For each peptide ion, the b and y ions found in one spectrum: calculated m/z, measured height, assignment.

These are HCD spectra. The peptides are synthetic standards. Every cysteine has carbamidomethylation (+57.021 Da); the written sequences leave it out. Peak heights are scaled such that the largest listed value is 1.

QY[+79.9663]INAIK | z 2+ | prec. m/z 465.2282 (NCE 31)
147.113[1.00] <y1>
260.197[0.36] <y2>
331.234[0.36] <y3>
372.096[0.12] <b2>
445.277[0.46] <y4>
485.180[0.06] <b3>
558.361[0.26] <y5>
599.223[0.07] <b4>
670.260[0.10] <b5>
783.344[0.02] <b6>
801.391[0.12] <y6>

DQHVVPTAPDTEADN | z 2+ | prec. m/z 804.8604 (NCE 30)
133.061[0.21] <y1>
248.088[0.21] <y2>
319.125[0.09] <y3>
381.152[0.27] <b3>
480.220[0.65] <b4>
549.215[0.03] <y5>
579.289[1.00] <b5>
581.280[0.04] <b11 2+>
761.295[0.35] <y7>
777.389[0.05] <b7>
832.332[0.04] <y8>
848.426[0.39] <b8>
1030.432[0.18] <y10>
1060.506[0.07] <b10>
1161.553[0.03] <b11>
1290.596[0.08] <b12>
1361.633[0.06] <b13>

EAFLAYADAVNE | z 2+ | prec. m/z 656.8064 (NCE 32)
148.060[0.47] <y1>
201.087[0.32] <b2>
262.103[1.00] <y2>
348.155[0.44] <b3>
361.172[0.07] <y3>
461.239[0.14] <b4>
532.277[0.23] <b5>
695.340[0.14] <b6>
766.377[0.07] <b7>
881.404[0.19] <b8>
952.441[0.12] <b9>

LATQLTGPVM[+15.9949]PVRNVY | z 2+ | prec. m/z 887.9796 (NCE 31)
182.081[0.03] <y1>
185.128[0.48] <b2>
286.176[0.24] <b3>
414.235[0.50] <b4>
527.319[0.28] <b5>
545.789[0.06] <y9 2+>
551.294[0.47] <y4>
628.366[0.10] <b6>
650.362[0.09] <y5>
685.388[0.15] <b7>
745.395[0.06] <y13 2+>
747.415[0.99] <y6>
797.443[0.04] <b15 2+>
831.438[0.08] <y15 2+>
881.509[0.06] <b9>
894.450[0.28] <y7>
1028.544[0.07] <b10>
1090.571[0.58] <y9>
1147.593[0.99] <y10>
1248.641[1.00] <y11>
1361.725[0.32] <y12>

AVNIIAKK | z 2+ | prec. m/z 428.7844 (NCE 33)
147.113[0.36] <y1>
171.113[0.48] <b2>
275.208[0.27] <y2>
285.156[0.39] <b3>
343.732[0.09] <y6 2+>
346.245[0.40] <y3>
393.266[0.06] <y7 2+>
398.240[0.10] <b4>
459.329[0.56] <y4>
511.324[0.05] <b5>
572.413[0.27] <y5>
686.456[1.00] <y6>
785.524[0.03] <y7>

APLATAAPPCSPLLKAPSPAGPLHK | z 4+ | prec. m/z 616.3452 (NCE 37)
147.113[0.08] <y1>
169.097[0.33] <b2>
247.658[0.01] <y4 2+>
276.169[0.02] <y5 2+>
282.181[0.45] <b3>
284.172[0.30] <y2>
311.687[0.02] <y6 2+>
353.218[0.18] <b4>
360.214[0.30] <y7 2+>
397.256[0.02] <y3>
403.730[0.02] <y8 2+>
452.256[0.09] <y9 2+>
454.266[0.19] <b5>
475.957[0.04] <y14 3+>
487.775[0.04] <y10 2+>
494.309[0.14] <y4>
525.303[0.51] <b6>
551.330[0.36] <y5>
551.822[0.08] <y11 2+>
596.340[1.00] <b7>
608.364[0.06] <y12 2+>
622.367[0.20] <y6>
623.013[0.05] <y18 3+>
664.906[0.03] <y13 2+>
693.393[0.15] <b8>
713.432[0.15] <y14 2+>
719.420[0.50] <y7>
756.948[0.06] <y15 2+>
790.446[0.01] <b9>
806.452[0.13] <y8>
836.964[0.04] <y16 2+>
885.490[0.21] <y17 2+>
903.505[0.67] <y9>
934.017[0.08] <y18 2+>
950.476[0.02] <b10>
956.522[0.05] <b20 2+>
974.542[0.34] <y10>
1037.508[0.02] <b11>
1102.637[0.15] <y11>
1215.721[0.05] <y12>
1328.805[0.01] <y13>
1425.858[0.02] <y14>

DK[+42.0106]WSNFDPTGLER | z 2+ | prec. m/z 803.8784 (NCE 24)
175.119[0.07] <y1>
286.140[1.00] <b2>
304.162[0.14] <y2>
417.246[0.03] <y3>
472.219[0.48] <b3>
474.267[0.11] <y4>
559.251[0.13] <b4>
575.315[0.03] <y5>
652.301[0.02] <b11 2+>
661.312[0.23] <y11 2+>
672.367[0.91] <y6>
746.365[0.05] <y12 2+>
787.394[0.54] <y7>
820.362[0.24] <b6>
934.463[0.33] <y8>
935.389[0.11] <b7>
1048.506[0.33] <y9>
1133.490[0.02] <b9>
1135.538[0.87] <y10>
1303.595[0.06] <b11>
1321.617[0.67] <y11>
1432.638[0.02] <b12>

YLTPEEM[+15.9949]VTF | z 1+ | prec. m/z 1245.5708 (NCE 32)
166.086[0.05] <y1>
267.134[0.40] <y2>
277.155[0.77] <b2>
366.202[0.09] <y3>
378.202[0.49] <b3>
513.238[0.15] <y4>
642.280[0.11] <y5>
733.340[0.19] <b6>
868.376[1.00] <y7>
880.376[0.19] <b7>
969.423[0.14] <y8>
979.444[0.08] <b8>

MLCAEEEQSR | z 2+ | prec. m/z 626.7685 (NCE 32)
175.119[0.06] <y1>
245.132[0.22] <b2>
262.151[0.08] <y2>
390.210[0.10] <y3>
405.162[0.18] <b3>
476.200[0.03] <b4>
504.706[0.21] <y8 2+>
519.252[0.17] <y4>
561.248[0.03] <y9 2+>
648.295[0.29] <y5>
777.337[0.52] <y6>
848.374[0.70] <y7>
991.386[0.07] <b8>
1008.405[1.00] <y8>
1121.489[0.10] <y9>

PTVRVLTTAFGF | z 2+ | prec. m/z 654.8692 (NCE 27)
166.086[0.54] <y1>
199.108[0.04] <b2>
223.108[0.94] <y2>
333.719[0.01] <b6 2+>
370.176[0.50] <y3>
384.242[0.13] <b7 2+>
434.766[0.32] <b8 2+>
441.213[0.08] <y4>
454.277[0.05] <b4>
470.285[0.59] <b9 2+>
542.261[0.05] <y5>
543.819[0.13] <b10 2+>
553.346[0.06] <b5>
572.330[0.16] <b11 2+>
643.309[0.04] <y6>
666.430[0.21] <b6>
767.477[0.12] <b7>
868.525[0.17] <b8>
939.562[1.00] <b9>
1011.562[0.02] <y9>
1086.631[0.38] <b10>
1110.631[0.03] <y10>
1143.652[0.18] <b11>
1211.678[0.02] <y11>

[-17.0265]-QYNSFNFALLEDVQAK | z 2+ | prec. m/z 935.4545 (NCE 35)
147.113[0.18] <y1>
218.150[0.35] <y2>
275.103[0.32] <b2>
346.208[0.49] <y3>
389.146[0.92] <b3>
445.277[0.61] <y4>
476.178[0.89] <b4>
560.304[0.60] <y5>
623.246[0.17] <b5>
689.346[0.83] <y6>
737.289[0.18] <b6>
802.430[1.00] <y7>
884.357[0.91] <b7>
915.515[0.72] <y8>
955.394[0.10] <b8>
986.552[0.75] <y9>
1133.620[0.36] <y10>
1247.663[0.42] <y11>
1394.731[0.07] <y12>

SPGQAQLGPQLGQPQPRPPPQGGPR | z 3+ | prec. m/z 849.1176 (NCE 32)
185.092[0.05] <b2>
242.114[0.02] <b3>
370.172[0.10] <b4>
441.209[0.06] <b5>
529.796[0.01] <y10 2+>
569.268[0.05] <b6>
642.352[0.09] <y12 2+>
682.352[0.05] <b7>
706.381[0.02] <y13 2+>
734.892[0.12] <y14 2+>
739.373[0.02] <b8>
791.434[0.06] <y15 2+>
805.432[0.05] <y8>
855.463[0.02] <y16 2+>
903.990[0.39] <y17 2+>
932.500[1.00] <y18 2+>
989.042[0.40] <y19 2+>
1053.072[0.25] <y20 2+>
1080.569[0.02] <b21 2+>
1088.590[0.30] <y21 2+>
1152.620[0.02] <y22 2+>
1181.130[0.11] <y23 2+>